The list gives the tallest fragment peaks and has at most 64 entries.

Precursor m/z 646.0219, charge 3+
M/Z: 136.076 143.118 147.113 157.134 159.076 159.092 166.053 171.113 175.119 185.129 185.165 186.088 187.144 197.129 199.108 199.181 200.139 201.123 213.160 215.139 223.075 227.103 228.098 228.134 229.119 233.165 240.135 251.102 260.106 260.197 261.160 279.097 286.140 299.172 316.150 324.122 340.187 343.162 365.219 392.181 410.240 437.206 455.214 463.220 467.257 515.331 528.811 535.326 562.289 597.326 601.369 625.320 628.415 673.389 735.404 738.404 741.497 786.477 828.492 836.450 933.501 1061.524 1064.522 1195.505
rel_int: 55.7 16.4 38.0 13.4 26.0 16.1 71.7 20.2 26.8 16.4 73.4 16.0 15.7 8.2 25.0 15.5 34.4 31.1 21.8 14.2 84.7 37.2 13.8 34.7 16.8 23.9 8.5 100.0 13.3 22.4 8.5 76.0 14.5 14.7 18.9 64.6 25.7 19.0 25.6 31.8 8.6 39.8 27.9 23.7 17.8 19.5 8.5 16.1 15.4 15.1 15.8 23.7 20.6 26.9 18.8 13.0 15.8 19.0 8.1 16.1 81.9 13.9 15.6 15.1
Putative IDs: {"DYIAVGASILPTAEGIFAK": 0.99}
Molecular formula: C90H142N20O27
Calculated mass: 1935.0353 Da
Explained intensity: 37%
Bonds covered: 10 of 18
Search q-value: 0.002
Source protein: Alanine dehydrogenase (aladh, B6ENN0)
Residues: 49-67
Measured neutral mass: 1935.044 Da
Peptide ends: one end was not made by the enzyme
Stretches of unproven order: D1-Y2, G6-L10, A13-E14, G15-I16, F17-A18
Labelled peaks:
mz,ion
136.076,Y immonium
147.113,y1
200.139,y2-H2O
201.123,y2-NH3
228.134,int. AVG
251.102,a2
279.097,b2
299.172,int. AVGA
365.219,y3
392.181,b3
463.220,b4
467.257,y9++
535.326,y5
562.289,b5
735.404,y7
836.450,y8
933.501,y9

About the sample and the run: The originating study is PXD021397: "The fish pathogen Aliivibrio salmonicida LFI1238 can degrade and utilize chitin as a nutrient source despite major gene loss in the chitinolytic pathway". Sample source (organism): Aliivibrio salmonicida LFI1238. Experimental condition: strain: LFI1238; medium: minimal medium with 1% beta-chitin as sole carbon source; time: mid-exponential phase. Protein digestion was performed with trypsin. Instrument used: Q Exactive. Fragmentation used: HCD.